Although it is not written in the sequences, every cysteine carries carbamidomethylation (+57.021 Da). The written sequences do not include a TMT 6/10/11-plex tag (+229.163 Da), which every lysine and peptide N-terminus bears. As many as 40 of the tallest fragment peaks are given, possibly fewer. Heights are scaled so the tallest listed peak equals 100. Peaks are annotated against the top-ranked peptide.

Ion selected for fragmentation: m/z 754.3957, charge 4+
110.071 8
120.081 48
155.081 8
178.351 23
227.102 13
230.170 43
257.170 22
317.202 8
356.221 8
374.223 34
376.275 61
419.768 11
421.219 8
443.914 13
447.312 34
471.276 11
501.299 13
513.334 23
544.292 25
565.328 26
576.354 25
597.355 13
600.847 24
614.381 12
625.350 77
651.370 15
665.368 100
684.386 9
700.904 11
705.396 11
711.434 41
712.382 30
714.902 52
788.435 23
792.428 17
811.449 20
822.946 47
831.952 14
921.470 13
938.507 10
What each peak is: y1 376.275, y2 447.312, y3 576.354, y4 705.396, y5 792.428, y6 921.470, b3²⁺ 419.768, b4²⁺ 501.299, b5²⁺ 565.328, b6²⁺ 600.847, b7²⁺ 665.368, b7³⁺ 443.914, b8²⁺ 714.902, b9²⁺ 788.435, b10²⁺ 831.952, b12²⁺ 938.507, b10-H2O²⁺ 822.946, Imm-H 110.071, Imm-F 120.081, whole tag 230.170
Peptide call: KNHYQAEVFSVNFAESEEAK
Probability correct: 0.99
Bonds covered: 15 of 19 | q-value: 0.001 | Neutral mass: 3013.554 Da | Cleavage: one end was not made by the enzyme

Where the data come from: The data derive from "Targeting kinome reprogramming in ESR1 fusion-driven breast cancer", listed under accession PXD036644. Species in the dataset: Homo sapiens and Mus musculus. Conditions of this sample: material: patient-derived xenograft tumor; clinical group: ER-positive breast cancer; fraction: 04. Cleavage enzyme: trypsin. Tandem mass spectra were obtained on LTQ Orbitrap by means of HCD fragmentation.